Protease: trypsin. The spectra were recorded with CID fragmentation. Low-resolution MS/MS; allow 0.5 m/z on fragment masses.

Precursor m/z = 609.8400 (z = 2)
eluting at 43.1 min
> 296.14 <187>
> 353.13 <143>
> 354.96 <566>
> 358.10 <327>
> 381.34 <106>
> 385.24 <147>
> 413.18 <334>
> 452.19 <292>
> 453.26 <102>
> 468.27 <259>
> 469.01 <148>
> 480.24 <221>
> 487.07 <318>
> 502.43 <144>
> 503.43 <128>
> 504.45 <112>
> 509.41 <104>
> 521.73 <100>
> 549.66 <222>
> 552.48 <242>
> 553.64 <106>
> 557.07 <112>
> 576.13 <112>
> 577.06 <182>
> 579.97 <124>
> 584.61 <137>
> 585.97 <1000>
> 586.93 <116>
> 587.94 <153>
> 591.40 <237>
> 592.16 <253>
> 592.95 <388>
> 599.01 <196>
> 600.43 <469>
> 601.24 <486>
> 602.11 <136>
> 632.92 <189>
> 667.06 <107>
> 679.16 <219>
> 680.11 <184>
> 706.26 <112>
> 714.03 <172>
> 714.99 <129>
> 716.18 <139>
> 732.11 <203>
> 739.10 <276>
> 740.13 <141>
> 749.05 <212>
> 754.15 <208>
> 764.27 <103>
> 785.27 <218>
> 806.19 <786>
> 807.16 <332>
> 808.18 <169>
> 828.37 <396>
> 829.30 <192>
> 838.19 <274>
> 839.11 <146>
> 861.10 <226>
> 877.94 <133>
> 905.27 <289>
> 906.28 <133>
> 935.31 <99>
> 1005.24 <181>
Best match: LTVVGYVEPNK
Conf.: high, 99%
Alternative assignments: none found
Modifications: none
Chemical formula: C56H91N13O17
Monoisotopic mass: 1217.6656 Da
Precursor mass error: -0.1 ppm
Cleavages seen: 6 of 10
Neutral mass: 1217.665 Da
Residues whose order the peaks leave open: L1-V3, P9-K11
Labelled peaks:
358.10: y3 +PNK
487.07: y4 +E
585.97: y5 +V
749.05: y6 +Y
806.19: y7 +G
905.27: y8 +V
413.18: b4
469.01: y4-H2O
296.14: b3-H2O
452.19: b5-H2O
732.11: b7 or y6-NH3
600.43: precursor-H2O(2+)
453.26: b5-H2O M+1
586.93: y5 M+1
807.16: y7 M+1
906.28: y8 M+1